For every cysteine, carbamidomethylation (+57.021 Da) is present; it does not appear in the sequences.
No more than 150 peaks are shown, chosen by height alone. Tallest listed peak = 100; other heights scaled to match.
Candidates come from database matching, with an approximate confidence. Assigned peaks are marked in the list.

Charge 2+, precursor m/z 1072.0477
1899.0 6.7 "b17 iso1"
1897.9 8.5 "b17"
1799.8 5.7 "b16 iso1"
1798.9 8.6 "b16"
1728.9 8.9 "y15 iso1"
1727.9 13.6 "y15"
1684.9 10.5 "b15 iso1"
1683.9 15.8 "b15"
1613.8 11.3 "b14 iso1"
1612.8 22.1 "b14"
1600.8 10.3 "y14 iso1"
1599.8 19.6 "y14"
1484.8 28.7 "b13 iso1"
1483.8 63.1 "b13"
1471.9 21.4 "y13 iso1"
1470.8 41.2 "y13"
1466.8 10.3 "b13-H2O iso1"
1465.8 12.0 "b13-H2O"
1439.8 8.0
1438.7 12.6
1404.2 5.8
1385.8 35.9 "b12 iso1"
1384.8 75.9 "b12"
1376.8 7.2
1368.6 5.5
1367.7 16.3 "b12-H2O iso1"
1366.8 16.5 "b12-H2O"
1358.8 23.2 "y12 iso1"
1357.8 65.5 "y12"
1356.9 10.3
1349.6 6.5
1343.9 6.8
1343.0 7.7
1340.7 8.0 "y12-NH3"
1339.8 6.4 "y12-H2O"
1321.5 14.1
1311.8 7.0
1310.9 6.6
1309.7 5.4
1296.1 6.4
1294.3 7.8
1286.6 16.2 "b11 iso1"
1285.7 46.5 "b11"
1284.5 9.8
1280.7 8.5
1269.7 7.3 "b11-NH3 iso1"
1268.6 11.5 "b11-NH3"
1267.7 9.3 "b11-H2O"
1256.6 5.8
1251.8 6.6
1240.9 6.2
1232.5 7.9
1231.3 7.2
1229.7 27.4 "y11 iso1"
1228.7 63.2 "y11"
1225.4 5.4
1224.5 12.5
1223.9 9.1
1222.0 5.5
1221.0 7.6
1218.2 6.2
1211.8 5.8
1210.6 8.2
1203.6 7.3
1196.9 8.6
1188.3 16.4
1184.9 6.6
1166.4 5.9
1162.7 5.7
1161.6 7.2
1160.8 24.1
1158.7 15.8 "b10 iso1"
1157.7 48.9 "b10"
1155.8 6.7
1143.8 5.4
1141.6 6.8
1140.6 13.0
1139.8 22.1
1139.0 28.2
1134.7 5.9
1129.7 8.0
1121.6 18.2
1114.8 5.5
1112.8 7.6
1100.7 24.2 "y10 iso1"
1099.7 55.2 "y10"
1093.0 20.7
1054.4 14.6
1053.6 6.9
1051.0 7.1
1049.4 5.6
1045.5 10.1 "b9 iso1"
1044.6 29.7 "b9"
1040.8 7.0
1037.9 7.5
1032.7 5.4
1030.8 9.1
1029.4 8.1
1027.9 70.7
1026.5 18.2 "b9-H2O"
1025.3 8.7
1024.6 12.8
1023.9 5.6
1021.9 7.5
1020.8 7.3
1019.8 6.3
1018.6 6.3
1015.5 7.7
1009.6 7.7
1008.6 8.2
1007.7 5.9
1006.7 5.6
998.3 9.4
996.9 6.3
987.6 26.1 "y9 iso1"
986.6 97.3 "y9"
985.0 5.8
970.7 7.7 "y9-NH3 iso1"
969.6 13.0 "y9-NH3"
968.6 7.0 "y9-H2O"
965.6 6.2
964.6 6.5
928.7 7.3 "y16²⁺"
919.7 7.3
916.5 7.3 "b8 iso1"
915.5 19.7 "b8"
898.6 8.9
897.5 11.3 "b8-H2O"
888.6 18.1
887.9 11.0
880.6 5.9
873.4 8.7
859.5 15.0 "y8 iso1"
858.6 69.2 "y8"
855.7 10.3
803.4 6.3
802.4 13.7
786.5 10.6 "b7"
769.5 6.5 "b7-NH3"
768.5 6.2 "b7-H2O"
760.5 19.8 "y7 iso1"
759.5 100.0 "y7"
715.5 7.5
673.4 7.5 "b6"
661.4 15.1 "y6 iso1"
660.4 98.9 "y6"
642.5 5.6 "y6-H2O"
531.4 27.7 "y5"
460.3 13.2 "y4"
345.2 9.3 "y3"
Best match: SSLQQELEELQVVEADVAR (confidence 99%)
Modifications: none
Formula: C90H151N25O35
Mass error: +0.2 ppm
Share of listed intensity explained: 65%
Bonds covered: 15 of 18
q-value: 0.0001
Order not shown by the fragments: S1-L3, A18-R19

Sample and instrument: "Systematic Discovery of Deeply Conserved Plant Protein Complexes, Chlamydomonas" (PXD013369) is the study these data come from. Organism: Chlamydomonas reinhardtii. Conditions of this sample: run type: fraction series; material: whole cells; fraction: 50. Enzyme: trypsin. Ion dissociation was performed by CID. Fragment masses are of low resolution, good to about 0.5 m/z.